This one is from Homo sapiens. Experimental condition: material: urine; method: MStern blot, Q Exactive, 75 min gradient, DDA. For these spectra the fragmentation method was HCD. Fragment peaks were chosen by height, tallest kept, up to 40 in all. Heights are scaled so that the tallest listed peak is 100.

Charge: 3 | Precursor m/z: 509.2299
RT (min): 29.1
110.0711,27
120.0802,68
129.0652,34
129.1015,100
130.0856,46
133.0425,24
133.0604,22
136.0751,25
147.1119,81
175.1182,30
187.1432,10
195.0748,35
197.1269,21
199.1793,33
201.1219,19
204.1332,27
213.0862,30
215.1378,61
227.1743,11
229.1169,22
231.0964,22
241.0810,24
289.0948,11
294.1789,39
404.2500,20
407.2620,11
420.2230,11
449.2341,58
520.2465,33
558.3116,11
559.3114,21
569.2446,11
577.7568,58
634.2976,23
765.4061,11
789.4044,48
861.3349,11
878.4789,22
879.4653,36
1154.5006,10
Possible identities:
  EEIDC[Carbamidomethyl]NDKDLFK (prob. 0.90)
PTMs: carbamidomethylation on C5
Calculated monoisotopic mass: 1524.6766 Da
Mass error: -5.7 ppm
Bond coverage: 7 of 11
Protein match: Kininogen-1 (KNG1, P01042)
Protein's organism: Homo sapiens
Order not fixed by the main ion series: C5-N6, D7-D9
Annotation:
- y1-H2O, 129.1015
- y1, 147.1119
- imm. F, 120.0802
- y9²⁺, 577.7568
- y1-NH3, 130.0856
- y2, 294.1789
- y8²⁺, 520.2465
- y3²⁺, 204.1332
- imm. C(cam), 133.0425
- b2-H2O, 241.0810
- y10²⁺, 634.2976
- a2, 231.0964
- int(ID), 229.1169
- int(ID-CO), 201.1219
- y9-NH3²⁺, 569.2446
- y3, 407.2620
- y6, 765.4061
- y9, 1154.5006